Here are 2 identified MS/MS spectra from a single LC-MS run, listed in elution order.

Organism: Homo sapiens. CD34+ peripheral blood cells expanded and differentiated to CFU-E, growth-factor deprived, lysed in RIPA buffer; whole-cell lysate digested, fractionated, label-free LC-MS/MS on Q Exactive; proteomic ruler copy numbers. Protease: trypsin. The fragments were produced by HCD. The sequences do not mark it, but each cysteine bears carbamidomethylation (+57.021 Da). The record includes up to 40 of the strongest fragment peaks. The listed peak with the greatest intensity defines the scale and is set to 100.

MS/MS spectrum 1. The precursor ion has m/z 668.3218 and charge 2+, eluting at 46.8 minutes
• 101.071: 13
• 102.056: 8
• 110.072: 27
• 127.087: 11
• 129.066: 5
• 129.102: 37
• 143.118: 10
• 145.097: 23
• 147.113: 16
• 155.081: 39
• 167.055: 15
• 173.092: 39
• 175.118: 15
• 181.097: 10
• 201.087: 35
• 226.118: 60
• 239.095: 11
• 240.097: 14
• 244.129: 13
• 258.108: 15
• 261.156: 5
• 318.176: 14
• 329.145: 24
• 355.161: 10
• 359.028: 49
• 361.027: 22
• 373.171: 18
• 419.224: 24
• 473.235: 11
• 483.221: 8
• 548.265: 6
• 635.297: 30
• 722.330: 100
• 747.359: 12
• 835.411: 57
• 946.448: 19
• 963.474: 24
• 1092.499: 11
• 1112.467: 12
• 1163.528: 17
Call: ATAEQISSQ(deam)TGNK [0.99]
PTMs: deamidation on Q9
Theoretical neutral mass: 1334.6314 Da
Mass error: -1.8 ppm
Precursor neutral mass: 1334.629 Da
Peak assignments:
147.11 → y1
261.16 → y2
318.18 → y3
419.22 → y4
548.27 → y5
635.30 → y6
722.33 → y7
835.41 → y8
963.47 → y9
173.09 → b2
244.13 → b3
373.17 → b4
129.10 → y1-H2O
946.45 → y9-NH3
473.24 → y9-H2O++
155.08 → b2-H2O
226.12 → b3-H2O
355.16 → b4-H2O
483.22 → b5-H2O
145.10 → a2
201.09 → int AE
240.10 → int EQ-H2O
258.11 → int EQ
329.15 → int AEQ
101.07 → Imm-Q
102.06 → Imm-E

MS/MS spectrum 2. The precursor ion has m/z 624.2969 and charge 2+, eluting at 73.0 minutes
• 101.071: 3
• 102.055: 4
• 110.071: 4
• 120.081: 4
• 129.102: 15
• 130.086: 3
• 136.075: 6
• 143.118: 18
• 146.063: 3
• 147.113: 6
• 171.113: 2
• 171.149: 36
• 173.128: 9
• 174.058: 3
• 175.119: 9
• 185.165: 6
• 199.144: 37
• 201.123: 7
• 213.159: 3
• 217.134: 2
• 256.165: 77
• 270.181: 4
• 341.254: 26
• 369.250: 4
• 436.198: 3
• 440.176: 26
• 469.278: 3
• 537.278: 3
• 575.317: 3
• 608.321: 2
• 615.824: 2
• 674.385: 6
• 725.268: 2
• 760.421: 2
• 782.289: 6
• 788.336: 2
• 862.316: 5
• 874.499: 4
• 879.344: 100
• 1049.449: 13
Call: VVGIPGCQ(deam)TCR [0.99]
PTMs: deamidation on Q8
Theoretical neutral mass: 1246.5798 Da
Mass error: -0.5 ppm
Precursor neutral mass: 1246.579 Da
Peak assignments:
175.12 → y1
436.20 → y3
725.27 → y5
782.29 → y6
879.34 → y7
440.18 → y7++
1049.45 → y9
199.14 → b2
256.17 → b3
369.25 → b4
862.32 → y7-NH3
171.15 → a2
341.25 → a4
143.12 → int GI-CO
171.11 → int GI
270.18 → int VGI